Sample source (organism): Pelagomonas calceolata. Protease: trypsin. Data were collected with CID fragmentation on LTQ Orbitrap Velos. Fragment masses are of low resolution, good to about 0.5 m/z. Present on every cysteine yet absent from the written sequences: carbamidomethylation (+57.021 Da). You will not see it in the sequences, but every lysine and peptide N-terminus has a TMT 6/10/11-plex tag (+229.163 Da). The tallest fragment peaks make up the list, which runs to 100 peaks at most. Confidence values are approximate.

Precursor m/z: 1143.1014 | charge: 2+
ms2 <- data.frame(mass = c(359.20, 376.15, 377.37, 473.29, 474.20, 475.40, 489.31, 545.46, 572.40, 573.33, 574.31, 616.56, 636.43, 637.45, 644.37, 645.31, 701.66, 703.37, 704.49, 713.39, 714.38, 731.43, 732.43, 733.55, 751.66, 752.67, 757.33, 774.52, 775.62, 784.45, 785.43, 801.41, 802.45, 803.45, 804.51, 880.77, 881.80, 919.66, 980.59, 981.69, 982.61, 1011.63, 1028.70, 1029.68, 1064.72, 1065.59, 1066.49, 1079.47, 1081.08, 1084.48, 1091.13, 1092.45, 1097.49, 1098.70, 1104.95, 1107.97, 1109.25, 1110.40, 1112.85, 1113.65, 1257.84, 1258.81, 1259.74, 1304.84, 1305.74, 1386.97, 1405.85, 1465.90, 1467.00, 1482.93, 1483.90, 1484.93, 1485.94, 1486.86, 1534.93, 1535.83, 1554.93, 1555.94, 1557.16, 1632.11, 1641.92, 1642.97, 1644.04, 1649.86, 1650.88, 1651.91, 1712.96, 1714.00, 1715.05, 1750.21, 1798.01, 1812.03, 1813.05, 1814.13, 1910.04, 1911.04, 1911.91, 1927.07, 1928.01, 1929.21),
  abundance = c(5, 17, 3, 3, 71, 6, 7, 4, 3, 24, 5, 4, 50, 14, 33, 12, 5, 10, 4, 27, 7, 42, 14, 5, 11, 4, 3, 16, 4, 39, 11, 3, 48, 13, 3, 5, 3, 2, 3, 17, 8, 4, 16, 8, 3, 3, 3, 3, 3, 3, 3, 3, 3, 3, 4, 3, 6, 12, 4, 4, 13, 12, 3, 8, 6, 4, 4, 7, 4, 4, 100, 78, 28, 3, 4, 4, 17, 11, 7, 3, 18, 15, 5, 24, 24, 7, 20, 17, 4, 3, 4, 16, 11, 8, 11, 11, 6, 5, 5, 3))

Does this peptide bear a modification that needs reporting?
No, there is none to report.

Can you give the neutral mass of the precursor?
The m/z less the proton mass (1.00728), all multiplied by 2, is 2284.188 Da.

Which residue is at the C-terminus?
Lysine, K.

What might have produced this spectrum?
- EDVASAPELYTEDFLK: almost certain, 99%

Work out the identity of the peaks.
b1 (359.20), y1 (376.15), b2 (474.20), b2 isotope (475.40), y2 (489.31), a3 (545.46), b3 (573.33), b3 isotope (574.31), y3 (636.43), y3 isotope (637.45), b4 (644.37), b4 isotope (645.31), a5 (703.37), b5-18 (713.39), b5 (731.43), b5 isotope (732.43), y4 (751.66), y4 isotope (752.67), a6 (774.52), b6-18 (784.45), b6-18 isotope (785.43), b6 (802.45), b6 isotope (803.45), y6 (981.69), y6 isotope (982.61), b8 (1028.70), b8 isotope (1029.68), a9 (1113.65), y8 (1257.84), y8 isotope (1258.81), b10 (1304.84), b10 isotope (1305.74), b11 (1405.85), y10-18 (1465.90), y10-18 isotope (1467.00), y10 (1483.90), y10 isotope (1484.93), b12 (1534.93), b12 isotope (1535.83), y11 (1554.93), y11 isotope (1555.94), y12 (1641.92), y12 isotope (1642.97), b13 (1649.86), b13 isotope (1650.88), y13 (1712.96), y13 isotope (1714.00), y14 (1812.03), y14 isotope (1813.05), b15 or y15-17 (1910.04), y15 (1927.07), y15 isotope (1928.01)

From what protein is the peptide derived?
Uncharacterized protein (PECAL_6P20890, A0A8J2SZA0), residues 73 to 88 (other genes whose proteins hold it: 1).